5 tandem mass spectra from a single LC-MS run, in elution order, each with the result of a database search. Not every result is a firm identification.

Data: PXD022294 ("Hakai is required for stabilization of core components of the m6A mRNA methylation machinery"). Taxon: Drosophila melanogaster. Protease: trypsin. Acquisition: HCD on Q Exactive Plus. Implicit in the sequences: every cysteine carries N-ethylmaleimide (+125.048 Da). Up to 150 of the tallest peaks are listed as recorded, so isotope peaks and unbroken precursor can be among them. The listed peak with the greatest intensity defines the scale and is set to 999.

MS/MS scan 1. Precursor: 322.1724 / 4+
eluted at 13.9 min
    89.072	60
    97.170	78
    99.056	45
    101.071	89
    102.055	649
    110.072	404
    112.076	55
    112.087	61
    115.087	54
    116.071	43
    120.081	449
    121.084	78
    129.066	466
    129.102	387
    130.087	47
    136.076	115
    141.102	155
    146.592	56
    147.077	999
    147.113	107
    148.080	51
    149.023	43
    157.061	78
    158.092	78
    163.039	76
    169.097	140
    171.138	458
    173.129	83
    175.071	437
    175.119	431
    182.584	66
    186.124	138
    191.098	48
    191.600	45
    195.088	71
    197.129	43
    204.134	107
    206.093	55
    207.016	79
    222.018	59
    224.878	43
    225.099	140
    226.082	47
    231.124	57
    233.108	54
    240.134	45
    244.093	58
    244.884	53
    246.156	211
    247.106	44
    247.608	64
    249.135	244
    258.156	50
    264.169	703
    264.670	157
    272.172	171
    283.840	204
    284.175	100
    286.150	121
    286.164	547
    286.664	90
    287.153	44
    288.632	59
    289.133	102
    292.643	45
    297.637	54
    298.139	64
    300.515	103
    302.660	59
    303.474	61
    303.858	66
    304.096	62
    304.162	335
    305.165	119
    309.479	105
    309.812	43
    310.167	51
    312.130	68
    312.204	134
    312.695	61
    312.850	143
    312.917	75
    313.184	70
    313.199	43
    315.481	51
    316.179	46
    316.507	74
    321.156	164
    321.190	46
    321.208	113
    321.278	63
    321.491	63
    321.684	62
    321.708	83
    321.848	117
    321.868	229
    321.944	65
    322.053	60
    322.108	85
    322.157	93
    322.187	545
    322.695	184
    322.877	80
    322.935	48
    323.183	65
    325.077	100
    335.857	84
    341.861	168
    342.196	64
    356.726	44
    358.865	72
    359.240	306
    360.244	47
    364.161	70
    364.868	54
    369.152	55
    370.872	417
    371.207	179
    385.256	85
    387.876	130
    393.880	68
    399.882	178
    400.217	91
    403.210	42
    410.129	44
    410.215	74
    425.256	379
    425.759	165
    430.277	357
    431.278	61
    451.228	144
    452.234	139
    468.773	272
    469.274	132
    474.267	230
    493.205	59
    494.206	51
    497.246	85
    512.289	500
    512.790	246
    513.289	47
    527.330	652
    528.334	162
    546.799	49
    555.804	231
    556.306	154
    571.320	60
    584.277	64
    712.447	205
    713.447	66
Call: SSSSSHGKPALAR selected as M+1
Match probability: 0.99
Monoisotopic mass: 1283.6582 Da
Peak assignments: 110.072 = imm(H) | 112.087 = imm(R-17) | 141.102 = internal-PA-28 | 147.077 = a2 | 148.080 = a2 M+1 | 157.061 = b2-18 | 158.092 = y1-17 | 169.097 = internal-PA | 175.071 = b2 | 175.119 = y1 | 186.124 = internal-GK | 195.088 = internal-HG | 225.099 = internal-SH | 244.093 = b3-18 | 246.156 = y2 | 264.169 = y5^2 | 264.670 = y5^2 M+1 | 283.840 = y8^3 | 284.175 = y8^3 M+1 | 309.479 = b10^3 | 309.812 = b10^3 M+1 | 312.130 = internal-SSH | 312.850 = y9^3 | 313.184 = y9^3 M+1 | 323.183 = internal-HGK | 341.861 = y10^3 | 342.196 = y10^3 M+1 | 356.726 = y7^2 | 359.240 = y3 | 360.244 = y3 M+1 | 369.152 = internal-SSHG | 370.872 = y11^3 | 371.207 = y11^3 M+1 | 399.882 = y12^3 | 400.217 = y12^3 M+1 | 410.215 = internal-SHGK | 425.256 = y8^2 | 425.759 = y8^2 M+1 | 430.277 = y4 | 431.278 = y4 M+1 | 468.773 = y9^2 | 469.274 = y9^2 M+1 | 512.289 = y10^2 | 512.790 = y10^2 M+1 | 513.289 = y10^2 M+2 | 527.330 = y5 | 528.334 = y5 M+1 | 546.799 = y11-18^2 | 555.804 = y11^2 | 556.306 = y11^2 M+1 | 712.447 = y7 | 713.447 = y7 M+1

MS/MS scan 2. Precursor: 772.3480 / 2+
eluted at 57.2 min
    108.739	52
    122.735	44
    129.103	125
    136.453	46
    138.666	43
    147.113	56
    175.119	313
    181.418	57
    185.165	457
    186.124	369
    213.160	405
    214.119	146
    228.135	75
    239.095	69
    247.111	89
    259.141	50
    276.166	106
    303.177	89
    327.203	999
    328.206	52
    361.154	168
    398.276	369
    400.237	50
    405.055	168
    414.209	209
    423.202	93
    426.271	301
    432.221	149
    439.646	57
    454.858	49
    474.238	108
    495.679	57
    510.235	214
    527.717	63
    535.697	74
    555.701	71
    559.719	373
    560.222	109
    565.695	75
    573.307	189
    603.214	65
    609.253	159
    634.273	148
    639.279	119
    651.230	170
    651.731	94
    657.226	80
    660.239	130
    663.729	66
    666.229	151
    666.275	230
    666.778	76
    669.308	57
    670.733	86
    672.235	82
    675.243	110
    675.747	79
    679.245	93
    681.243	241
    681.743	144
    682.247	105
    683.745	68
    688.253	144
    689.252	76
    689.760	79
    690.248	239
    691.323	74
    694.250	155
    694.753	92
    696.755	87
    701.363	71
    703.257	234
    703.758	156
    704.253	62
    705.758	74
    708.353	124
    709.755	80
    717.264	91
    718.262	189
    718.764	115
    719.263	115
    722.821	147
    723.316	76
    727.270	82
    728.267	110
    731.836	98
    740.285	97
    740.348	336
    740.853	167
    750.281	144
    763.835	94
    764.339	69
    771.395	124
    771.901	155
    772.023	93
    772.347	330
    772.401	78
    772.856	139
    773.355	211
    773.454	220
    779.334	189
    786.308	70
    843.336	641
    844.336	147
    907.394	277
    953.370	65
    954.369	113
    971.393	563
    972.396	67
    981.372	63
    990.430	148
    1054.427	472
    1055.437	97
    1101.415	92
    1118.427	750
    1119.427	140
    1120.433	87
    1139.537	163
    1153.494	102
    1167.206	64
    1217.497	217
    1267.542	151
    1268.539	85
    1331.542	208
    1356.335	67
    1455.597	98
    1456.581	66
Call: VLNVM(ox)QGM(diox)ESMTR
Match probability: 0.55
Also possible: VLNVM(ox)QGMESM(diox)TR - 0.30
The fragments leave the site open.
Protein match: E3 ubiquitin-protein ligase UBR1 (Ubr1, Q9VX91)
Peak assignments, taking the likeliest candidate: 175.119 = y1 | 185.165 = a2 | 186.124 = internal-NV-28 | 213.160 = b2 | 214.119 = internal-NV | 228.135 = internal-LN | 247.111 = internal-VM(ox) | 259.141 = y2-17 | 276.166 = y2 | 327.203 = b3 | 328.206 = b3 M+1 | 361.154 = internal-NVM(ox) | 398.276 = a4 | 426.271 = b4 | 474.238 = internal-LNVM(ox) | 527.717 = y9-64^2 | 559.719 = y9^2 | 560.222 = y9^2 M+1 | 573.307 = b5 | 609.253 = y10^2 | 634.273 = y11-64^2 | 666.275 = y11^2 | 666.778 = y11^2 M+1 | 701.363 = b6 | 722.821 = y12^2 | 723.316 = y12^2 M+1 | 740.348 = p-64^2 | 740.853 = p-64^2 M+1 | 763.835 = p-17^2 | 764.339 = p-17^2 M+1 | 772.347 = p^2 | 786.308 = y6 | 843.336 = y7 | 844.336 = y7 M+1 | 954.369 = y8-17 | 971.393 = y8 | 972.396 = y8 M+1 | 1054.427 = y9-64 | 1055.437 = y9-64 M+1 | 1118.427 = y9 | 1119.427 = y9 M+1 | 1120.433 = y9 M+2 | 1153.494 = y10-64 | 1217.497 = y10 | 1267.542 = y11-64 | 1268.539 = y11-64 M+1 | 1331.542 = y11

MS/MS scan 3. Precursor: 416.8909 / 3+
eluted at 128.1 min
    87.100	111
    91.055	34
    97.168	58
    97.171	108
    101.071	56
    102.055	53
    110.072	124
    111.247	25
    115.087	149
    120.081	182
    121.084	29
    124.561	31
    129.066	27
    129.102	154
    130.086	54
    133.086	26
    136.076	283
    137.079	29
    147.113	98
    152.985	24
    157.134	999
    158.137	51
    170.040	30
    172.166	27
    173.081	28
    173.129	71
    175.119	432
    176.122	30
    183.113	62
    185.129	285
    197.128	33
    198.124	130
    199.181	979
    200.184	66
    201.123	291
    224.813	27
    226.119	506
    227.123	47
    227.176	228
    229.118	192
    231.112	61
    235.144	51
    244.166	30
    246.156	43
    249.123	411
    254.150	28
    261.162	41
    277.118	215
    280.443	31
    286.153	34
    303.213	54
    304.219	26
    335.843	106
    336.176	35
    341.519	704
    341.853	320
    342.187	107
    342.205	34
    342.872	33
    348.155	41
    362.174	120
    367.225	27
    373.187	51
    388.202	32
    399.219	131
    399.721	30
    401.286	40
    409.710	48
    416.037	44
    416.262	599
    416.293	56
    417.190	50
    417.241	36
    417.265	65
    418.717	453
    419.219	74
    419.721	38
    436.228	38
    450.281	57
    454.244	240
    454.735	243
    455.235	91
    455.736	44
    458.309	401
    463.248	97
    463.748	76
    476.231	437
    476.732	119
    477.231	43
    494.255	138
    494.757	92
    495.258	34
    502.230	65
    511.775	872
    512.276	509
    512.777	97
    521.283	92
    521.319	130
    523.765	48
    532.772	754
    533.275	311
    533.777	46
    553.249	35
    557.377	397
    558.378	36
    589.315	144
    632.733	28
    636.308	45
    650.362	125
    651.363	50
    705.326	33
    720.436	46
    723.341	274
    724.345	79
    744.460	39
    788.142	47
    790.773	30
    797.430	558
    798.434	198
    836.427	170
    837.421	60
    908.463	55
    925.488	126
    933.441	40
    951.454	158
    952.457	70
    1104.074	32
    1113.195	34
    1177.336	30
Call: ALLDLSDRW(diox)K
Match probability: 0.90
Monoisotopic mass: 1247.6510 Da; Protein match: LP02352p (Dmel\CG18596, Q9VD22)
Peak assignments: 129.102 = y1-18 | 130.086 = y1-17 | 147.113 = y1 | 157.134 = a2 | 158.137 = a2 M+1 | 185.129 = b2 | 342.205 = internal-LLD | 348.155 = y2-17 | 362.174 = y5^2 | 409.710 = y6-18^2 | 418.717 = y6^2 | 419.219 = y6^2 M+1 | 419.721 = y6^2 M+2 | 476.231 = y7^2 | 476.732 = y7^2 M+1 | 477.231 = y7^2 M+2 | 521.283 = y3 | 523.765 = y8-18^2 | 532.772 = y8^2 | 533.275 = y8^2 M+1 | 533.777 = y8^2 M+2 | 589.315 = y9^2 | 636.308 = y4 | 705.326 = y5-18 | 723.341 = y5 | 724.345 = y5 M+1 | 836.427 = y6 | 933.441 = y7-18 | 951.454 = y7 | 952.457 = y7 M+1

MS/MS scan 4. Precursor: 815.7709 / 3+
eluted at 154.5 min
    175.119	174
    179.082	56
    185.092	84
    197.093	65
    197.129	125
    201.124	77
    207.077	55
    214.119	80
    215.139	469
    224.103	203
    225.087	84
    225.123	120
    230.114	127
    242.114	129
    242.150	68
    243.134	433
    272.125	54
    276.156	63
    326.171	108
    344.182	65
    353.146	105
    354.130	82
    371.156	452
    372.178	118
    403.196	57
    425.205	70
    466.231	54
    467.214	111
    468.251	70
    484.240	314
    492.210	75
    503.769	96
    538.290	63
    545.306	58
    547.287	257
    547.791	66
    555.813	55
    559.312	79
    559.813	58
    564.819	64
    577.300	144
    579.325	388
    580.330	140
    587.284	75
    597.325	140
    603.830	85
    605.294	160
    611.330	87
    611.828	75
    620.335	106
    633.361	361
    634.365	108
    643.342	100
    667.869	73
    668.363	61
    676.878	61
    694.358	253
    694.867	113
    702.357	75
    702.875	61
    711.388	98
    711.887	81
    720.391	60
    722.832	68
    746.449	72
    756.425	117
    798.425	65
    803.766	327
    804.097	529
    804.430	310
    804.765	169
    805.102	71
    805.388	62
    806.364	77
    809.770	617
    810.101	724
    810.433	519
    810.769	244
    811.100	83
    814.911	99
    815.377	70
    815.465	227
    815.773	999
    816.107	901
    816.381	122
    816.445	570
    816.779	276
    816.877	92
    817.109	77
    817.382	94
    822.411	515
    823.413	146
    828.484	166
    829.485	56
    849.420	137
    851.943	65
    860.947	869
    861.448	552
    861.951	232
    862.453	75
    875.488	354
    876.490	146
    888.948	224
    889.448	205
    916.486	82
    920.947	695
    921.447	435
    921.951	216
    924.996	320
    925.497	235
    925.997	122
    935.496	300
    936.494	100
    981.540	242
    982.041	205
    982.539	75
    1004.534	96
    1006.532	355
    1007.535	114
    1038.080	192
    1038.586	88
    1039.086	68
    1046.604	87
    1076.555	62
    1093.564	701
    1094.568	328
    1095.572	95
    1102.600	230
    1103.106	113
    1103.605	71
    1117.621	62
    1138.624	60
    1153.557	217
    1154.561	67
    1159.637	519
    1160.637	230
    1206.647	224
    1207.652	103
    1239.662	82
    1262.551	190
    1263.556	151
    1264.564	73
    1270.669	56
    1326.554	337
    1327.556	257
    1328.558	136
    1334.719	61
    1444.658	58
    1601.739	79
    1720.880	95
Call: (ac)-QAELLKPTSTQISAIQDFREK
Match probability: 0.40
Also possible: something unlisted - 0.60
Peak assignments: 201.124 = internal-IS | 214.119 = a2 | 215.139 = internal-EL-28 | 224.103 = b2-18 | 225.087 = b2-17 | 225.123 = internal-EL-18 | 230.114 = internal-TQ | 242.114 = b2 | 242.150 = internal-QI | 243.134 = internal-EL | 276.156 = y2 | 353.146 = b3-18 | 354.130 = b3-17 | 371.156 = b3 | 403.196 = y6-17^2 | 466.231 = b4-18 | 467.214 = b4-17 | 468.251 = y7^2 | 484.240 = b4 | 503.769 = y8^2 | 547.287 = y9^2 | 547.791 = y9^2 M+1 | 579.325 = y4 | 580.330 = y4 M+1 | 597.325 = b5 | 603.830 = y10^2 | 611.330 = b11-18^2 | 611.828 = b11-18^2 M+1 | 620.335 = b11^2 | 676.878 = b12^2 | 694.358 = y5 | 711.388 = b13-18^2 | 711.887 = b13-18^2 M+1 | 720.391 = b13^2 | 805.388 = y6-17 | 809.770 = p-18^3 | 810.101 = p-18^3 M+1 | 810.433 = p-18^3 M+2 | 810.769 = p-18^3 M+3 | 815.773 = p^3 | 816.107 = p^3 M+1 | 816.445 = p^3 M+2 | 816.779 = p^3 M+3 | 822.411 = y6 | 823.413 = y6 M+1 | 851.943 = y15-18^2 | 860.947 = y15^2 | 861.448 = y15^2 M+1 | 861.951 = y15^2 M+2 | 862.453 = y15^2 M+3 | 916.486 = y16-17^2 | 924.996 = y16^2 | 925.497 = y16^2 M+1 | 925.997 = y16^2 M+2 | 935.496 = y7 | 936.494 = y7 M+1 | 981.540 = y17^2 | 982.041 = y17^2 M+1 | 982.539 = y17^2 M+2 | 1006.532 = y8 | 1007.535 = y8 M+1 | 1038.080 = y18^2 | 1038.586 = y18^2 M+1 | 1039.086 = y18^2 M+2 | 1093.564 = y9 | 1094.568 = y9 M+1 | 1095.572 = y9 M+2 | 1102.600 = y19^2 | 1103.106 = y19^2 M+1 | 1103.605 = y19^2 M+2 | 1206.647 = y10 | 1207.652 = y10 M+1 | 1239.662 = b11 | 1334.719 = y11 | 1720.880 = y15

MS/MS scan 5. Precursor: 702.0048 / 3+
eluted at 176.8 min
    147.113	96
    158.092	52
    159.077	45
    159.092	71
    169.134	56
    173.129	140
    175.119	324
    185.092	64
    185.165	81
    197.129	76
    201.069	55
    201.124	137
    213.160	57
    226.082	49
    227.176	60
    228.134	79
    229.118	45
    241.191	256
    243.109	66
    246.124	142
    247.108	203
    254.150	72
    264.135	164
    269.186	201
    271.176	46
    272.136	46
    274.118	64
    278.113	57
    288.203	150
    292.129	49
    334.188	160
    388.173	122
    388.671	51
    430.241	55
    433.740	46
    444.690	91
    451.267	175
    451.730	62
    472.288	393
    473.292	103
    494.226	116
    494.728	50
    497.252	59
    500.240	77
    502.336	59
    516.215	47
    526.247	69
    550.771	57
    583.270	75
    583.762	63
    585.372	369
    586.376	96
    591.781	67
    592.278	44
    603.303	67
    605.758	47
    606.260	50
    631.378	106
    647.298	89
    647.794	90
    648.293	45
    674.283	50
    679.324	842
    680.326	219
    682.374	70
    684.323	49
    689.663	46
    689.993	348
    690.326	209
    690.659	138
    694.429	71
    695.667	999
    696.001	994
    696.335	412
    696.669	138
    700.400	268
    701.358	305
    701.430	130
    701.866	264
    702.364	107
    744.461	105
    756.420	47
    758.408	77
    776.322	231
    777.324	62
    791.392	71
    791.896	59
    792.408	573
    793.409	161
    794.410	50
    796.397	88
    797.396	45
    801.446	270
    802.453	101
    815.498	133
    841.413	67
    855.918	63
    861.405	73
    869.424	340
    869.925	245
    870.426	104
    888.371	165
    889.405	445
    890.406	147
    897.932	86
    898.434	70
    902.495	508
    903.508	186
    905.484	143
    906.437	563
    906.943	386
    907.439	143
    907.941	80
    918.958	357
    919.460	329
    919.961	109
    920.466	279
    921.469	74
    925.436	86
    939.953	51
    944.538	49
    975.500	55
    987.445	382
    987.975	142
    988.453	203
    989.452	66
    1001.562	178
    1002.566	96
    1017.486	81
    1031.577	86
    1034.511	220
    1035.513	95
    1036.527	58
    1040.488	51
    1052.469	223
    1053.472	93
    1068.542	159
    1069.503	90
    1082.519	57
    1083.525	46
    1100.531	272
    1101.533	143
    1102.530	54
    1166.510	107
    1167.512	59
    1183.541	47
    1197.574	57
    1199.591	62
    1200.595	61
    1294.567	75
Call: QYTERDLYNQLCYLR selected as M+1
Match probability: 0.99
Monoisotopic mass: 2101.9891 Da; Protein match: DNA polymerase alpha catalytic subunit (PolA1, P26019)
Peak assignments: 158.092 = y1-17 | 175.119 = y1 | 201.124 = internal-DL-28 | 229.118 = internal-DL | 243.109 = internal-NQ | 264.135 = a2 | 271.176 = y2-17 | 272.136 = internal-RD | 274.118 = b2-18 | 278.113 = internal-YN | 288.203 = y2 | 292.129 = b2 | 388.173 = b6-18^2 | 388.671 = b6-18^2 M+1 | 451.267 = y3 | 526.247 = b8-18^2 | 583.270 = b9-18^2 | 583.762 = b9-17^2 | 647.298 = b10-18^2 | 647.794 = b10-17^2 | 648.293 = b10-17^2 M+1 | 679.324 = y4 | 680.326 = y4 M+1 | 695.667 = p-18^3 | 696.001 = p-18^3 M+1 | 696.335 = p-18^3 M+2 | 696.669 = p-18^3 M+3 | 776.322 = b6-17 | 777.324 = b6-17 M+1 | 791.392 = y11^2 | 791.896 = y11^2 M+1 | 792.408 = y5 | 793.409 = y5 M+1 | 794.410 = y5 M+2 | 855.918 = y12^2 | 889.405 = b7-17 | 890.406 = b7-17 M+1 | 897.932 = y13-17^2 | 898.434 = y13-17^2 M+1 | 906.437 = b7 | 907.439 = b7 M+1 | 987.975 = y14^2 | 1017.486 = y7-17 | 1034.511 = y7 | 1035.513 = y7 M+1 | 1052.469 = b8-17 | 1053.472 = b8-17 M+1 | 1069.503 = b8 | 1166.510 = b9-17 | 1167.512 = b9-17 M+1 | 1183.541 = b9 | 1197.574 = y8 | 1294.567 = b10-17